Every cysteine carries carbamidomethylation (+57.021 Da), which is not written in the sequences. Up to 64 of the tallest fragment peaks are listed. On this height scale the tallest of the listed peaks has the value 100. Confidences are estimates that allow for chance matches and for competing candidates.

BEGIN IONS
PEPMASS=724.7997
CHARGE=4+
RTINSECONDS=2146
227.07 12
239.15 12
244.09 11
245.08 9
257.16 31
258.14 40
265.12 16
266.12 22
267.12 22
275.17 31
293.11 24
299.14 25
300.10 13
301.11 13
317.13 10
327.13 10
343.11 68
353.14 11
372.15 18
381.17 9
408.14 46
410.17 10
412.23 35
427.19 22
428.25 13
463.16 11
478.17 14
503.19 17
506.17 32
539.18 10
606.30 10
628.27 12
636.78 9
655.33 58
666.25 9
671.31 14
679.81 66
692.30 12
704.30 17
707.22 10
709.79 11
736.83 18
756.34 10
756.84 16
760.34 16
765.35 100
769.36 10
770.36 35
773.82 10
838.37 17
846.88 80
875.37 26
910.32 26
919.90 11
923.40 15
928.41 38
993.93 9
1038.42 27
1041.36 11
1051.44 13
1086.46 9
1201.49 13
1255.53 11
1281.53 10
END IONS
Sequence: ADQGMYEDMYYGNPYRGDN[+0.9840]GWHQK
Reliability: secure
Modified residues: deamidation on N19 | Molecular formula: C126H170N34O42S2 | Error: +1.5 ppm | Intensity explained: 67% | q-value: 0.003 | Neutral mass: 2895.170 Da
Ions assigned:
ion	m/z
y(2) +QK	275.17
y(3) +H	412.23
y(5) +GW	655.33
y(6) +N[+0.9840]	770.36
y(11)(2+)	679.81
y(12)(2+) +N	736.83
y(13)(2+) +G	765.35
y(14)(2+) +Y	846.88
y(15)(2+) +Y	928.41
y(16)(2+) +M	993.93
y(17)(2+) +D	1051.44
b(4)	372.15
b(5) +M	503.19
b(6) +Y	666.25
b(8) +ED	910.32
b(9) +M	1041.36
y(2)-H2O	257.16
y(2)-NH3	258.14
y(11)-NH3(2+)	671.31
y(13)-H2O(2+)	756.34
y(13)-NH3(2+)	756.84
y(15)-NH3(2+)	919.90
internal ED-H2O	227.07
internal DQ	244.09
internal ED	245.08
internal YE-CO	265.12
internal HQ	266.12
internal YE	293.11
internal YY-CO	299.14
internal DQG	301.11
internal QGM	317.13
internal YY	327.13
internal GWH	381.17
internal YED	408.14
internal MYED	539.18
internal PYRGDN[+0.9840]	704.30

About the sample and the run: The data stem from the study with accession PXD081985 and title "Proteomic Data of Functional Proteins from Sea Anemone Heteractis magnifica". Recorded for this sample: organism: Heteractis magnifica; material: tentacle tissue. Proteins were digested with trypsin. Setup: Q Exactive, HCD.